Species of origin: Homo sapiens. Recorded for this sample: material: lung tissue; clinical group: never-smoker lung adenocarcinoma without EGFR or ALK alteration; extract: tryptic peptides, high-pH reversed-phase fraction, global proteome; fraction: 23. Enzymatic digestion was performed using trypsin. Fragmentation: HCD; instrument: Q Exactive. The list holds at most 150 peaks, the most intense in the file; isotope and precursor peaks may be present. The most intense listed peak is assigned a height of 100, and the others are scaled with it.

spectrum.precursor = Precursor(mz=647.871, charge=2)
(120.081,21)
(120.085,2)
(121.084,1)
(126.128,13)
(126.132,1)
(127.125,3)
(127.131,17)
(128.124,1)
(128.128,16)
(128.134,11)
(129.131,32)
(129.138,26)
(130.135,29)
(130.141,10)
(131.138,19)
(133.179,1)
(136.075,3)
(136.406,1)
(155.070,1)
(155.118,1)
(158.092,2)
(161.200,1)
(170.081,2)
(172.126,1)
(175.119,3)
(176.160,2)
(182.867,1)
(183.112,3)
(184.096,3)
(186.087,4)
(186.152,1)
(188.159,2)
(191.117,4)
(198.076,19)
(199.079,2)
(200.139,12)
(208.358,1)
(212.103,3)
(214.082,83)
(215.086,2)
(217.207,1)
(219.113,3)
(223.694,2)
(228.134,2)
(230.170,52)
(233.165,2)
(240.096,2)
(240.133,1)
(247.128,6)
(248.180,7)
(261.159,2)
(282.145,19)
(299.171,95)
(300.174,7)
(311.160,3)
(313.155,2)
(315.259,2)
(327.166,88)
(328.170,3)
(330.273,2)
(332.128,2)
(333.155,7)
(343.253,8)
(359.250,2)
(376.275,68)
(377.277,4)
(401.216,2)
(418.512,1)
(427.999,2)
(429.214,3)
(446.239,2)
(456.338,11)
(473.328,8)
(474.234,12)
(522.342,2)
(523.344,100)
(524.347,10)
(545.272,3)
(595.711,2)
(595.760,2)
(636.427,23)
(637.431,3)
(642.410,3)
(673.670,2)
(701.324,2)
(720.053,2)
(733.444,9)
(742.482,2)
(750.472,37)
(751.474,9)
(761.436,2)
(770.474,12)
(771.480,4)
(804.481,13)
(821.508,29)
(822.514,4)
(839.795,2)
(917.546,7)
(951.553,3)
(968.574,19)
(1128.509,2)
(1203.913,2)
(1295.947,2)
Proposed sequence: (ac)-GNIFANLFK(tmt) [secure]
Calculated monoisotopic mass: 1293.7284 Da
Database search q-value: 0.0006
Source protein: ADP-ribosylation factor 1 (ARF1, P84077)
Protein positions: 2-10
Neutral mass: 1293.727 Da
Stretches of unproven order: G1-N2
Explained peaks: 120.081: immonium F; 121.084: immonium F isotope; 126.128: reporter ion; 126.132: reporter ion; 127.125: reporter ion; 127.131: reporter ion; 128.124: reporter ion; 128.128: reporter ion; 128.134: reporter ion; 129.131: reporter ion; 129.138: reporter ion; 130.135: reporter ion; 130.141: reporter ion; 131.138: reporter ion; 186.087: a2; 191.117: int. FA-CO; 200.139: int. NI-CO; 214.082: b2; 215.086: b2 isotope; 219.113: int. FA; 228.134: int. NI; 230.170: tag ion; 233.165: int. IF-CO; 261.159: int. IF; 299.171: a3; 300.174: a3 isotope; 327.166: b3; 328.170: b3 isotope; 333.155: int. FAN; 359.250: y1-NH3; 376.275: y1; 377.277: y1 isotope; 446.239: a4; 474.234: b4; 523.344: y2; 524.347: y2 isotope; 545.272: b5; 636.427: y3; 637.431: y3 isotope; 733.444: y4-NH3; 750.472: y4; 751.474: y4 isotope; 804.481: y5-NH3; 821.508: y5; 822.514: y5 isotope; 951.553: y6-NH3; 968.574: y6